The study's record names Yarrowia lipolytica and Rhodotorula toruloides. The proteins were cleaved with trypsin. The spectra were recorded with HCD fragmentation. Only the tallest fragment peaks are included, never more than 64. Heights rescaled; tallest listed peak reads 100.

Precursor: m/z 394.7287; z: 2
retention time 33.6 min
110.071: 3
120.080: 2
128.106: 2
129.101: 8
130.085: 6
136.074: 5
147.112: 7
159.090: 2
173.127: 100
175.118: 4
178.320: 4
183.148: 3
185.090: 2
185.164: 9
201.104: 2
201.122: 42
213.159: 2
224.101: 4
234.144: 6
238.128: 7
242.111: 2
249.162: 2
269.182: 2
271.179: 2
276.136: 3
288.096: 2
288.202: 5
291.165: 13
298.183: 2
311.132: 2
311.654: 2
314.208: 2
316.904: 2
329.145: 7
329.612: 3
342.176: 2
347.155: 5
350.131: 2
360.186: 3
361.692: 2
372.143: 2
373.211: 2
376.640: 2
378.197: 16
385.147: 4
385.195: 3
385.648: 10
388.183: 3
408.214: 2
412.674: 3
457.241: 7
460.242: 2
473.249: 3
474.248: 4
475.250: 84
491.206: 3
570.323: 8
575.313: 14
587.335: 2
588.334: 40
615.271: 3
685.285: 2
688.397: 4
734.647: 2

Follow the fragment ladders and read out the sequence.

With m/z 394.7287 and charge 2+, the precursor has a neutral mass of 787.443 Da.

y fragments, read from the C-terminus, starting with one water and one proton (19.018):
y1 147.112: +128.094 = K
y2 234.144: +87.032 = S
y3 291.165: +57.021 = G
y4 378.197: +87.032 = S
y5 475.250: +97.053 = P
y6 588.334: +113.084 = L/I
Delta mass, final y ion to intact peptide (MH+): 200.12 = a gap (could be L/I + S, or T + V, in either order)

b ladder from the N-terminus, baseline proton = 1.007:
b2 201.122: +200.115 = a gap (could be L/I + S, or T + V, in either order)
b3 314.208: +113.086 = L/I

Partial sequence: [200.115]LPSGSK. L is written for L/I.

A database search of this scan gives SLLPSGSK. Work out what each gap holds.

200.115: SL, 200.116 by calculation
Total: 787.444 Da calculated, 787.443 Da from the precursor.

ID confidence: high
Labelled peaks:
  147.112 y1 +K
  234.144 y2 +S
  291.165 y3 +G
  378.197 y4 +S
  475.250 y5 +P
  238.128 y5++
  588.334 y6 +L
  201.122 b2 +SL
  314.208 b3 +L
  129.101 y1-H2O
  130.085 y1-NH3
  360.186 y4-H2O
  457.241 y5-H2O
  570.323 y6-H2O
  173.127 a2
  185.090 int(PS)
  224.101 int(PSG-H2O)
  242.111 int(PSG)
  329.145 int(PSGS)